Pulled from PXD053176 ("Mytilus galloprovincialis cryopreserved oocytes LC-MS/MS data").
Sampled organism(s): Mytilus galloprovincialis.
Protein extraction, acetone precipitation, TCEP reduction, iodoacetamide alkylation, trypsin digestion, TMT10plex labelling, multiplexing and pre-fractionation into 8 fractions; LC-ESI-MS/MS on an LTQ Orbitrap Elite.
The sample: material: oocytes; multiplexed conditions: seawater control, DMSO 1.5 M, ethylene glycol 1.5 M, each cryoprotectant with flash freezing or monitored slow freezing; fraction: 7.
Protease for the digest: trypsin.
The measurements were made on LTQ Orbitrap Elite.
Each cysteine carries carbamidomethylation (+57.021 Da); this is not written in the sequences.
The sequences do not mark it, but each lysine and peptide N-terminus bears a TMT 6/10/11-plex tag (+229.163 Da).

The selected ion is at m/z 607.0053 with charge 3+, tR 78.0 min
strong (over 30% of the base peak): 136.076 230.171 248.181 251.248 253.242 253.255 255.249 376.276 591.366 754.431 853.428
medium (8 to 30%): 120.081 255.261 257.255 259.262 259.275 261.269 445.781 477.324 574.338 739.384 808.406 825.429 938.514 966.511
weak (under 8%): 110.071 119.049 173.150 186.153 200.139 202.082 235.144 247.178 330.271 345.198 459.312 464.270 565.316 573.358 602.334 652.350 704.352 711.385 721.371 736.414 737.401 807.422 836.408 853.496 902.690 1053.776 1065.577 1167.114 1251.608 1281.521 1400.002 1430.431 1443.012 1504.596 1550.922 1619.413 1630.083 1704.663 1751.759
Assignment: FSTSSNIVYNTK, probability 0.99
Modified residues: only the fixed ones; Elemental formula: C76[13C]8H133N17[15N]2O25; Calculated monoisotopic mass: 1817.9929 Da; Error: +0.6 ppm; Explained intensity: 48%; Bonds covered: 10 of 11; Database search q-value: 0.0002; Protein's organism: Mytilus galloprovincialis
Annotated peaks:
* 376.276 = y1
* 477.324 = y2
* 591.366 = y3
* 754.431 = y4
* 853.496 = y5
* 464.270 = b2
* 565.316 = b3
* 652.350 = b4
* 739.384 = b5
* 853.428 = b6
* 966.511 = b7
* 1065.577 = b8
* 459.312 = y2-18
* 573.358 = y3-18
* 574.338 = y3-17
* 736.414 = y4-18
* 737.401 = y4-17
* 721.371 = b5-18
* 836.408 = b6-17
* 711.385 = a5
* 825.429 = a6
* 938.514 = a7
* 120.081 = immonium F
* 136.076 = immonium Y
* 230.171 = whole tag